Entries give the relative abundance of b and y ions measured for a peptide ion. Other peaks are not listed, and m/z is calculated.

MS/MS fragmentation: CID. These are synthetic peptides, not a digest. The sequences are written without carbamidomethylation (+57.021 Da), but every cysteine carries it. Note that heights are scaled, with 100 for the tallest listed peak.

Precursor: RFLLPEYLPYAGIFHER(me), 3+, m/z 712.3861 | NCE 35
pico 228.122 intens. 2.0 y_3(2+)
pico 301.656 intens. 2.0 y_4(2+)
pico 304.177 intens. 4.0 b_2
pico 314.202 intens. 2.0 b_5(2+)
pico 318.177 intens. 5.0 y_2
pico 358.198 intens. 2.0 y_5(2+)
pico 378.724 intens. 2.0 b_6(2+)
pico 386.709 intens. 5.0 y_6(2+)
pico 417.261 intens. 1.0 b_3
pico 422.227 intens. 9.0 y_7(2+)
pico 455.236 intens. 11.0 y_3
pico 460.255 intens. 21.0 b_7(2+)
pico 503.759 intens. 3.0 y_8(2+)
pico 516.797 intens. 15.0 b_8(2+)
pico 530.345 intens. 13.0 b_4
pico 552.285 intens. 99.0 y_9(2+)
pico 565.324 intens. 16.0 b_9(2+)
pico 602.305 intens. 47.0 y_4
pico 608.827 intens. 18.0 y_10(2+)
pico 627.398 intens. 4.0 b_5
pico 646.856 intens. 11.0 b_10(2+)
pico 682.374 intens. 15.0 b_11(2+)
pico 690.359 intens. 12.0 y_11(2+)
pico 754.880 intens. 3.0 y_12(2+)
pico 756.440 intens. 35.0 b_6
pico 767.427 intens. 10.0 b_13(2+)
pico 772.410 intens. 56.0 y_6
pico 803.407 intens. 2.0 y_13(2+)
pico 840.961 intens. 3.0 b_14(2+)
pico 843.447 intens. 25.0 y_7
pico 859.949 intens. 3.0 y_14(2+)
pico 909.490 intens. 5.0 b_15(2+)
pico 916.491 intens. 8.0 y_15(2+)
pico 919.504 intens. 52.0 b_7
pico 974.012 intens. 12.0 b_16(2+)
pico 990.025 intens. 3.0 y_16(2+)
pico 1006.510 intens. 14.0 y_8
pico 1032.588 intens. 100.0 b_8
pico 1103.563 intens. 82.0 y_9
pico 1216.647 intens. 2.0 y_10
pico 1292.704 intens. 2.0 b_10
pico 1363.741 intens. 3.0 b_11
pico 1420.762 intens. 3.0 b_12

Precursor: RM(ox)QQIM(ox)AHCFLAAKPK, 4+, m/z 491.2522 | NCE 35
pico 216.605 intens. 3.0 b_3(2+)
pico 244.166 intens. 7.0 y_2
pico 257.671 intens. 8.0 y_5(2+)
pico 280.634 intens. 12.0 b_4(2+)
pico 304.144 intens. 5.0 b_2
pico 337.176 intens. 9.0 b_5(2+)
pico 372.261 intens. 5.0 y_3
pico 381.543 intens. 2.0 y_10(3+)
pico 387.747 intens. 2.0 y_7(2+)
pico 396.841 intens. 2.0 b_9(3+)
pico 410.694 intens. 5.0 b_6(2+)
pico 430.555 intens. 13.0 y_11(3+)
pico 432.202 intens. 8.0 b_3
pico 443.298 intens. 30.0 y_4
pico 446.212 intens. 3.0 b_7(2+)
pico 467.763 intens. 5.0 y_8(2+)
pico 468.249 intens. 11.0 y_12(3+)
pico 507.237 intens. 2.0 b_12(3+)
pico 514.335 intens. 66.0 y_5
pico 536.292 intens. 9.0 y_9(2+)
pico 553.622 intens. 3.0 y_14(3+)
pico 560.261 intens. 24.0 b_4
pico 571.811 intens. 26.0 y_10(2+)
pico 573.614 intens. 2.0 b_14(3+)
pico 594.757 intens. 12.0 b_9(2+)
pico 605.965 intens. 6.0 b_15(3+)
pico 627.419 intens. 8.0 y_6
pico 645.328 intens. 77.0 y_11(2+)
pico 668.291 intens. 100.0 b_10(2+)
pico 673.345 intens. 5.0 b_5
pico 701.870 intens. 23.0 y_12(2+)
pico 724.833 intens. 31.0 b_11(2+)
pico 760.352 intens. 6.0 b_12(2+)
pico 765.900 intens. 2.0 y_13(2+)
pico 795.871 intens. 4.0 b_13(2+)

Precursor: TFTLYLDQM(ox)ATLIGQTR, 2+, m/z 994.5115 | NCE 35
pico 404.225 intens. 5.0 y_3
pico 461.247 intens. 100.0 y_4
pico 463.255 intens. 2.0 b_4
pico 574.331 intens. 61.0 y_5
pico 626.318 intens. 4.0 b_5
pico 681.856 intens. 2.0 y_12(2+)
pico 687.415 intens. 33.0 y_6
pico 739.403 intens. 5.0 b_6
pico 763.388 intens. 3.0 y_13(2+)
pico 788.462 intens. 28.0 y_7
pico 819.930 intens. 8.0 y_14(2+)
pico 854.429 intens. 8.0 b_7
pico 859.500 intens. 46.0 y_8
pico 870.453 intens. 6.0 y_15(2+)
pico 943.988 intens. 1.0 y_16(2+)
pico 982.488 intens. 3.0 b_8
pico 1006.535 intens. 9.0 y_9
pico 1129.523 intens. 9.0 b_9
pico 1134.594 intens. 15.0 y_10
pico 1200.561 intens. 13.0 b_10
pico 1249.620 intens. 37.0 y_11
pico 1301.608 intens. 16.0 b_11
pico 1362.705 intens. 23.0 y_12
pico 1414.692 intens. 23.0 b_12
pico 1525.768 intens. 9.0 y_13
pico 1527.776 intens. 62.0 b_13
pico 1584.798 intens. 6.0 b_14
pico 1712.856 intens. 7.0 b_15
pico 1813.904 intens. 5.0 b_16

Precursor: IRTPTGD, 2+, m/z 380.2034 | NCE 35
pico 134.045 intens. 18.0 y_1
pico 191.066 intens. 33.0 y_2
pico 270.192 intens. 25.0 b_2
pico 285.174 intens. 2.0 b_5(2+)
pico 292.114 intens. 7.0 y_3
pico 313.685 intens. 4.0 b_6(2+)
pico 371.240 intens. 100.0 b_3
pico 389.167 intens. 8.0 y_4
pico 490.214 intens. 33.0 y_5
pico 569.341 intens. 59.0 b_5
pico 626.362 intens. 29.0 b_6
pico 646.315 intens. 7.0 y_6

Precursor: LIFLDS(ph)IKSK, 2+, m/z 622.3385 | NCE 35
pico 227.175 intens. 13.0 b_2
pico 234.145 intens. 5.0 y_2
pico 321.665 intens. 4.0 y_5(2+)
pico 362.240 intens. 7.0 y_3
pico 374.244 intens. 17.0 b_3
pico 379.178 intens. 2.0 y_6(2+)
pico 435.720 intens. 4.0 y_7(2+)
pico 475.324 intens. 18.0 y_4
pico 487.328 intens. 32.0 b_4
pico 505.770 intens. 13.0 b_8(2+)
pico 509.254 intens. 100.0 y_8(2+)
pico 549.286 intens. 5.0 b_9(2+)
pico 565.797 intens. 31.0 y_9(2+)
pico 602.355 intens. 52.0 b_5
pico 642.322 intens. 13.0 y_5
pico 757.349 intens. 17.0 y_6
pico 769.353 intens. 3.0 b_6
pico 870.433 intens. 30.0 y_7
pico 882.437 intens. 1.0 b_7
pico 1010.532 intens. 2.0 b_8
pico 1017.502 intens. 43.0 y_8
pico 1097.564 intens. 4.0 b_9

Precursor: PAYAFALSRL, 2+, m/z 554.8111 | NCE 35
pico 169.097 intens. 6.0 b_2
pico 288.203 intens. 5.0 y_2
pico 332.160 intens. 16.0 b_3
pico 375.235 intens. 25.0 y_3
pico 403.198 intens. 19.0 b_4
pico 470.766 intens. 1.0 y_8(2+)
pico 488.319 intens. 18.0 y_4
pico 489.264 intens. 100.0 b_9(2+)
pico 506.285 intens. 1.0 y_9(2+)
pico 559.356 intens. 12.0 y_5
pico 621.303 intens. 11.0 b_6
pico 706.425 intens. 44.0 y_6
pico 734.387 intens. 8.0 b_7
pico 777.462 intens. 25.0 y_7
pico 821.419 intens. 3.0 b_8
pico 940.525 intens. 35.0 y_8
pico 1011.562 intens. 6.0 y_9

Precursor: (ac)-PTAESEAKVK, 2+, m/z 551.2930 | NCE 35
pico 241.118 intens. 29.0 b_2
pico 246.181 intens. 14.0 y_2
pico 287.682 intens. 1.0 y_5(2+)
pico 312.155 intens. 23.0 b_3
pico 374.276 intens. 9.0 y_3
pico 395.719 intens. 2.0 y_7(2+)
pico 428.706 intens. 2.0 b_8(2+)
pico 431.237 intens. 20.0 y_8(2+)
pico 441.198 intens. 23.0 b_4
pico 445.313 intens. 30.0 y_4
pico 528.230 intens. 6.0 b_5
pico 574.356 intens. 17.0 y_5
pico 657.273 intens. 7.0 b_6
pico 661.388 intens. 100.0 y_6
pico 728.310 intens. 11.0 b_7
pico 790.430 intens. 94.0 y_7
pico 856.405 intens. 2.0 b_8
pico 861.468 intens. 50.0 y_8
pico 955.473 intens. 36.0 b_9
pico 962.515 intens. 38.0 y_9

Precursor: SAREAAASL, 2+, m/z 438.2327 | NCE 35
pico 132.102 intens. 9.0 y_1
pico 159.076 intens. 4.0 b_2
pico 219.134 intens. 63.0 y_2
pico 290.171 intens. 13.0 y_3
pico 315.178 intens. 5.0 b_3
pico 329.169 intens. 3.0 b_7(2+)
pico 359.198 intens. 11.0 y_7(2+)
pico 361.208 intens. 5.0 y_4
pico 372.685 intens. 61.0 b_8(2+)
pico 515.257 intens. 11.0 b_5
pico 561.288 intens. 2.0 y_6
pico 586.294 intens. 29.0 b_6
pico 657.331 intens. 100.0 b_7
pico 717.389 intens. 3.0 y_7
pico 744.363 intens. 51.0 b_8

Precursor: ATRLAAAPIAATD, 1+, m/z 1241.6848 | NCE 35
pico 442.277 intens. 4.3 b_4
pico 513.314 intens. 6.4 b_5
pico 584.352 intens. 12.8 b_6
pico 587.304 intens. 23.4 y_6
pico 655.389 intens. 34.0 b_7
pico 658.341 intens. 6.4 y_7
pico 752.441 intens. 4.3 b_8
pico 865.525 intens. 19.2 b_9
pico 936.562 intens. 27.7 b_10
pico 1007.600 intens. 17.0 b_11
pico 1069.600 intens. 31.9 y_11
pico 1108.647 intens. 100.0 b_12
pico 1170.648 intens. 4.3 y_12

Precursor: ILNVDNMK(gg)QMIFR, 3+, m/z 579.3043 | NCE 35
pico 175.119 intens. 2.0 y_1
pico 227.175 intens. 14.0 b_2
pico 283.660 intens. 2.0 y_4(2+)
pico 322.187 intens. 12.0 y_2
pico 341.218 intens. 5.0 b_3
pico 347.689 intens. 2.0 y_5(2+)
pico 435.271 intens. 11.0 y_3
pico 440.287 intens. 6.0 b_4
pico 468.758 intens. 9.0 y_6(2+)
pico 521.771 intens. 13.0 b_8(2+)
pico 534.278 intens. 6.0 y_7(2+)
pico 555.314 intens. 8.0 b_5
pico 566.312 intens. 22.0 y_4
pico 585.800 intens. 1.0 b_9(2+)
pico 591.300 intens. 7.0 y_8(2+)
pico 648.813 intens. 23.0 y_9(2+)
pico 651.321 intens. 3.0 b_10(2+)
pico 669.357 intens. 2.0 b_6
pico 694.370 intens. 15.0 y_5
pico 698.347 intens. 11.0 y_10(2+)
pico 707.863 intens. 4.0 b_11(2+)
pico 755.369 intens. 100.0 y_11(2+)
pico 781.397 intens. 2.0 b_12(2+)
pico 800.397 intens. 2.0 b_7
pico 811.911 intens. 27.0 y_12(2+)
pico 936.508 intens. 1.0 y_6
pico 1042.535 intens. 1.0 b_8

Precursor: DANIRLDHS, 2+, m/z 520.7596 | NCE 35
pico 187.071 intens. 2.0 b_2
pico 236.114 intens. 2.0 y_4(2+)
pico 243.109 intens. 9.0 y_2
pico 301.114 intens. 4.0 b_3
pico 358.136 intens. 4.0 y_3
pico 370.706 intens. 2.0 y_6(2+)
pico 399.709 intens. 2.0 b_7(2+)
pico 414.198 intens. 3.0 b_4
pico 427.728 intens. 14.0 y_7(2+)
pico 463.246 intens. 48.0 y_8(2+)
pico 468.238 intens. 100.0 b_8(2+)
pico 471.220 intens. 15.0 y_4
pico 570.299 intens. 10.0 b_5
pico 627.321 intens. 15.0 y_5
pico 683.383 intens. 13.0 b_6
pico 740.405 intens. 6.0 y_6
pico 798.410 intens. 50.0 b_7
pico 854.448 intens. 6.0 y_7
pico 935.469 intens. 2.0 b_8